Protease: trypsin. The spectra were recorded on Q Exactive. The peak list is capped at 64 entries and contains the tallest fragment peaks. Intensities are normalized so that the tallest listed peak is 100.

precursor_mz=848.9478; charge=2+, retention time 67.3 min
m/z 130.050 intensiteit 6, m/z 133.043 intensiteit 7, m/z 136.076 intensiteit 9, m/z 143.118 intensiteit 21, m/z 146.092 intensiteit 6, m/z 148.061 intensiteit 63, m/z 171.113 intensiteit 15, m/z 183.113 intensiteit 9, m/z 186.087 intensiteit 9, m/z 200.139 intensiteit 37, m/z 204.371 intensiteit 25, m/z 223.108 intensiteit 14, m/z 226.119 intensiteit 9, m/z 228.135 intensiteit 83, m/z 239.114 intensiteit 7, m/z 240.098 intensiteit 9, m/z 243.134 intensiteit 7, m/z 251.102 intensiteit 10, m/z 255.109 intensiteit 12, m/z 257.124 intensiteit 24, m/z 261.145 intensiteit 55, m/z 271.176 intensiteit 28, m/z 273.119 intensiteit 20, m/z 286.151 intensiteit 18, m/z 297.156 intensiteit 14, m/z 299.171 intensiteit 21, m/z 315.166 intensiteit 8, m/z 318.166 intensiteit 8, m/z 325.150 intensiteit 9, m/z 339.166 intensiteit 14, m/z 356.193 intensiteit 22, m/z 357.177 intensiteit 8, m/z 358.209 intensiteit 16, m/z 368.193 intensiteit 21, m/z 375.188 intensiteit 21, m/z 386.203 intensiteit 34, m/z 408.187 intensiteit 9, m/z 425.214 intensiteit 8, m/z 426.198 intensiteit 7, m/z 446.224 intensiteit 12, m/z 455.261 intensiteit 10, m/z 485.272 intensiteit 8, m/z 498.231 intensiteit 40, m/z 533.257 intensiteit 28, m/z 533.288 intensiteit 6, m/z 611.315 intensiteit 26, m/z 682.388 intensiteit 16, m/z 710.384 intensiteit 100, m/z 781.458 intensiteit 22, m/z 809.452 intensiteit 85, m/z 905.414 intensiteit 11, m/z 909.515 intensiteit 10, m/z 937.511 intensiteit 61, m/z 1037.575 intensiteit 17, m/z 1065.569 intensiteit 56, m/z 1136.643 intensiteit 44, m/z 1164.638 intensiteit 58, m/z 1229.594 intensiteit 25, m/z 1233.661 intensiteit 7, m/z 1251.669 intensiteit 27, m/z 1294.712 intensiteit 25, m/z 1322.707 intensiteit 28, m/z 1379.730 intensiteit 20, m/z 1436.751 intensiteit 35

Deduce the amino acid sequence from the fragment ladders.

Neutral precursor mass: 1695.881 Da, from m/z 848.9478 at charge 2+.

y series, read from the C-terminus, beginning at water plus a proton (19.018):
y1 148.061: +129.043 = E
y2 261.145: +113.084 = L/I
y3 318.166: +57.021 = G
y4 375.188: +57.022 = G
y5 446.224: +71.036 = A
y6 533.257: +87.033 = S
Intact peptide (MH+) less the final y ion: 1163.63 = a stretch that the mass alone does not identify

In the b series, reading runs from the N-terminus and begins at a proton (1.007):
b2 286.151: +285.144 = a mass that would fit E + R, or V + W
b4 498.231: +212.080 = a mass that would fit D + P
b5 611.315: +113.084 = L/I
b6 710.384: +99.069 = V
b7 809.452: +99.068 = V
b8 937.511: +128.059 = Q
b9 1065.569: +128.058 = Q
b10 1164.638: +99.069 = V
b11 1251.669: +87.031 = S
b12 1322.707: +71.038 = A
b13 1379.730: +57.023 = G
b14 1436.751: +57.021 = G
From the final b ion to the full peptide (MH+, water subtracted): 242.13 = a mass that would fit E + L/I, or K + N

These steps get as far as [285.144 Da][212.080 Da]LVVQQVSAGGLE, leaving the gaps open. Read L as L or I.

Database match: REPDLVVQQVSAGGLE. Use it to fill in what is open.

Gap 285.144 -> RE (285.144)
Gap 212.080 -> PD (212.080)
Its calculated mass is 1695.879 Da, and the precursor gives 1695.881.

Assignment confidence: 99%
Identified fragments:
mz,ion
130.050,y1-H2O
143.118,int. GL-CO
148.061,y1
171.113,int. GL
186.087,int. AGG
200.139,int. VQ-CO
228.135,int. VQ
243.134,y2-H2O
257.124,int. QQ
261.145,y2
273.119,int. SAGG
286.151,b2
297.156,int. QVS-H2O
299.171,int. AGGL
315.166,int. QVS
318.166,y3
356.193,int. VQQ
357.177,y4-H2O
375.188,y4
386.203,int. QVSA
446.224,y5
455.261,int. VVQQ
498.231,b4
533.257,y6
533.288,b9(2+)
611.315,b5
682.388,a6
710.384,b6
781.458,a7
809.452,b7
909.515,a8
937.511,b8
1037.575,a9
1065.569,b9
1136.643,a10
1164.638,b10
1233.661,b11-H2O
1251.669,b11
1294.712,a12
1322.707,b12
1379.730,b13
1436.751,b14